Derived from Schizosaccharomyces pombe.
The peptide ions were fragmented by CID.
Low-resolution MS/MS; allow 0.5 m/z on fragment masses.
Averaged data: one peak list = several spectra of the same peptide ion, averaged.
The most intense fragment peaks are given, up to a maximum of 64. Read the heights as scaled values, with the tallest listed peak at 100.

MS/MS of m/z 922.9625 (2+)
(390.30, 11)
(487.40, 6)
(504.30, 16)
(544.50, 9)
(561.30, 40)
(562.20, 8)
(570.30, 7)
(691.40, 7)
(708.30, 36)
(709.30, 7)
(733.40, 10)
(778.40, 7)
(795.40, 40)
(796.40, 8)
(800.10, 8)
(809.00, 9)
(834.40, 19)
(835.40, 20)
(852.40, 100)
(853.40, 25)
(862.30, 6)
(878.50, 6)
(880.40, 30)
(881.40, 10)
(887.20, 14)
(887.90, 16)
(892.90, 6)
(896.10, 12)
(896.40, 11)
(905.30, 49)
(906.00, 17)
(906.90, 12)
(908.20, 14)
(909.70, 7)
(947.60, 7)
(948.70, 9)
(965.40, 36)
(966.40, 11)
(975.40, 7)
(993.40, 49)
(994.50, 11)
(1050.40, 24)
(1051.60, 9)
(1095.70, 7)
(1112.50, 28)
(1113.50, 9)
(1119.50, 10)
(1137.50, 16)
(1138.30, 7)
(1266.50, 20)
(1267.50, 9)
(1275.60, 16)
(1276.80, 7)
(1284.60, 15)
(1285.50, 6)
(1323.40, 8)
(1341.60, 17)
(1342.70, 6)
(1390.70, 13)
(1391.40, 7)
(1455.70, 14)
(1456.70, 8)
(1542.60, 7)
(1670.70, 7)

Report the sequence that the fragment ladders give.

The neutral mass calculated from the precursor m/z 922.9625 and charge 2+ is 1843.910 Da.

y ions read from the C-terminal end; the starting point is water plus a proton (19.018):
y? 390.30: +371.28 = an open gap
y? 504.30: +114.00 = N
y? 561.30: +57.00 = G
y? 708.30: +147.00 = F
y? 795.40: +87.10 = S
y? 852.40: +57.00 = G
y? 965.40: +113.00 = L/I
y? 1112.50: +147.10 = F
y? 1275.60: +163.10 = Y
y? 1390.70: +115.10 = D
From the last y ion up to MH+: 454.22 = an open gap

The b ions, taken from the N-terminus, build up from a proton (1.007):
b? 570.30: +569.29 = an open gap
b? 733.40: +163.10 = Y
b? 880.40: +147.00 = F
b? 993.40: +113.00 = L/I
b? 1050.40: +57.00 = G
b? 1137.50: +87.10 = S
b? 1284.60: +147.10 = F
b? 1341.60: +57.00 = G
b? 1455.70: +114.10 = N
b? 1542.60: +86.90 = S
b? 1670.70: +128.10 = K/Q
(MH+ - H2O) less the final b ion: 156.21 = R

Together the steps give [454.22 Da]DYFLGSFGNS(K/Q)R, with each open stretch written as its mass. Each L may be isoleucine.

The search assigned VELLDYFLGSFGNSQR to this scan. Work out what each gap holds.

VELL weighs 454.279, for the gap of 454.22.
Its calculated mass is 1843.910 Da, and the precursor gives 1843.910.

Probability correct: 0.99
Peak assignments:
ion	m/z
y3	390.30
y4	504.30
y5	561.30
y6	708.30
y7	795.40
y8	852.40
y9	965.40
y10	1112.50
y11	1275.60
y12	1390.70
y14^2+	809.00
b5	570.30
b6	733.40
b7	880.40
b8	993.40
b9	1050.40
b10	1137.50
b11	1284.60
b12	1341.60
b13	1455.70
b14	1542.60
b15	1670.70
y6-NH3	691.40
y7-NH3	778.40
y8-H2O	834.40
y8-NH3	835.40
b7-H2O	862.30
b8-H2O	975.40
b10-H2O	1119.50
b11-H2O	1266.50
y5 M+1	562.20
y6 M+1	709.30
y7 M+1	796.40
y8 M+1	853.40
b7 M+1	881.40
y9 M+1	966.40
b8 M+1	994.50
b9 M+1	1051.60
y10 M+1	1113.50
b10 M+1	1138.30
b11-H2O M+1	1267.50
b11 M+1	1285.50
b12 M+1	1342.70
b13 M+1	1456.70